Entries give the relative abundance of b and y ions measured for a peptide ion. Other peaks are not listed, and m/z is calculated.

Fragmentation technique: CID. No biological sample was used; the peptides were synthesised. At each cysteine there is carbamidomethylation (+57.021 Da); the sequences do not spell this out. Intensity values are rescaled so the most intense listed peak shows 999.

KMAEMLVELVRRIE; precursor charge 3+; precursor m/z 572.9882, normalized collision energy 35
166.094 : 1 [b3++]
209.126 : 1 [y3++]
260.143 : 11 [b2]
261.145 : 9 [y2]
287.177 : 3 [y4++]
296.135 : 4 [b5++]
331.180 : 4 [b3]
352.677 : 2 [b6++]
393.253 : 76 [y6++]
402.211 : 1 [b7++]
417.246 : 8 [y3]
457.775 : 6 [y7++]
460.222 : 9 [b4]
466.733 : 3 [b8++]
507.309 : 28 [y8++]
523.275 : 13 [b9++]
563.851 : 43 [y9++]
572.809 : 1 [b10++]
573.347 : 1 [y4]
591.263 : 5 [b5]
629.371 : 170 [y10++]
650.859 : 2 [b11++]
672.415 : 6 [y5]
693.892 : 157 [y11++]
704.347 : 10 [b6]
728.910 : 14 [b12++]
729.411 : 716 [y12++]
785.452 : 83 [b13++]
785.499 : 83 [y6]
794.931 : 999 [y13++]
803.415 : 6 [b7]
914.542 : 2 [y7]
932.458 : 11 [b8]
1013.610 : 1 [y8]
1045.542 : 7 [b9]
1126.694 : 1 [y9]
1300.712 : 1 [b11]

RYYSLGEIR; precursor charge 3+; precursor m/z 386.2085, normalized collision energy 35
175.119 : 86 [y1]
209.126 : 19 [y3++]
237.637 : 239 [y4++]
242.121 : 26 [b3++]
285.637 : 104 [b4++]
288.203 : 168 [y2]
294.179 : 111 [y5++]
320.172 : 17 [b2]
337.695 : 37 [y6++]
342.179 : 237 [b5++]
370.690 : 141 [b6++]
417.246 : 145 [y3]
419.227 : 14 [y7++]
435.211 : 56 [b7++]
474.267 : 999 [y4]
483.235 : 52 [b3]
491.753 : 17 [b8++]
500.759 : 65 [y8++]
570.267 : 309 [b4]
587.351 : 72 [y5]
674.383 : 9 [y6]
683.351 : 142 [b5]
740.373 : 8 [b6]
869.415 : 3 [b7]

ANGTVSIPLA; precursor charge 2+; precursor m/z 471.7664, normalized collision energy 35
186.087 : 10 [b2]
203.139 : 41 [y2]
243.109 : 314 [b3]
300.192 : 999 [y3]
344.156 : 205 [b4]
413.276 : 819 [y4]
443.225 : 853 [b5]
500.308 : 828 [y5]
530.257 : 503 [b6]
599.376 : 48 [y6]
643.341 : 180 [b7]
700.424 : 22 [y7]
740.394 : 64 [b8]
757.445 : 2 [y8]
853.478 : 111 [b9]
871.488 : 5 [y9]

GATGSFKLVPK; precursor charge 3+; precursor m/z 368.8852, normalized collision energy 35
122.586 : 1 [y2++]
129.066 : 193 [b2]
147.113 : 60 [y1]
172.121 : 6 [y3++]
228.663 : 101 [y4++]
230.114 : 29 [b3]
244.166 : 127 [y2]
287.135 : 22 [b4]
292.710 : 35 [y5++]
325.169 : 84 [b7++]
343.234 : 195 [y3]
366.244 : 5 [y6++]
374.167 : 54 [b5]
381.711 : 22 [b8++]
409.760 : 53 [y7++]
431.245 : 47 [b9++]
438.271 : 186 [y8++]
456.318 : 162 [y4]
479.771 : 72 [b10++]
488.795 : 999 [y9++]
521.235 : 16 [b6]
524.313 : 119 [y10++]
584.413 : 6 [y5]
649.330 : 12 [b7]
731.481 : 3 [y6]
762.414 : 2 [b8]
861.483 : 2 [b9]

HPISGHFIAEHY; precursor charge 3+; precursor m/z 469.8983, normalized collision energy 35
160.074 : 1 [y2++]
182.081 : 114 [y1]
218.121 : 5 [b4++]
235.119 : 112 [b2]
246.632 : 13 [b5++]
260.114 : 1 [y4++]
315.161 : 322 [b6++]
316.656 : 12 [y5++]
319.140 : 74 [y2]
348.203 : 7 [b3]
388.696 : 264 [b7++]
390.190 : 77 [y6++]
435.235 : 17 [b4]
445.238 : 142 [b8++]
448.183 : 48 [y3]
458.719 : 32 [y7++]
480.756 : 27 [b9++]
487.230 : 11 [y8++]
492.257 : 92 [b5]
519.220 : 281 [y4]
530.746 : 137 [y9++]
545.277 : 213 [b10++]
587.288 : 227 [y10++]
613.807 : 334 [b11++]
629.315 : 213 [b6]
632.304 : 312 [y5]
635.814 : 999 [y11++]
776.384 : 13 [b7]
779.372 : 198 [y6]
889.468 : 5 [b8]
916.431 : 5 [y7]
960.505 : 3 [b9]
973.453 : 5 [y8]
1060.485 : 31 [y9]
1089.548 : 16 [b10]

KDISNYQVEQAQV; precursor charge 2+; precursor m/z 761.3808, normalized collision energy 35
244.129 : 7 [b2]
246.145 : 53 [y2]
317.182 : 53 [y3]
357.213 : 56 [b3]
361.179 : 1 [b6++]
425.209 : 3 [b7++]
444.245 : 24 [b4]
445.241 : 75 [y4]
474.743 : 2 [b8++]
539.264 : 51 [b9++]
558.288 : 63 [b5]
574.283 : 159 [y5]
603.293 : 106 [b10++]
638.812 : 325 [b11++]
673.352 : 150 [y6]
702.841 : 999 [b12++]
721.352 : 254 [b6]
801.410 : 151 [y7]
849.410 : 230 [b7]
948.479 : 509 [b8]
964.473 : 101 [y8]
1077.521 : 255 [b9]
1078.516 : 174 [y9]
1165.548 : 47 [y10]
1205.580 : 249 [b10]
1276.617 : 339 [b11]
1278.632 : 25 [y11]
1404.675 : 2 [b12]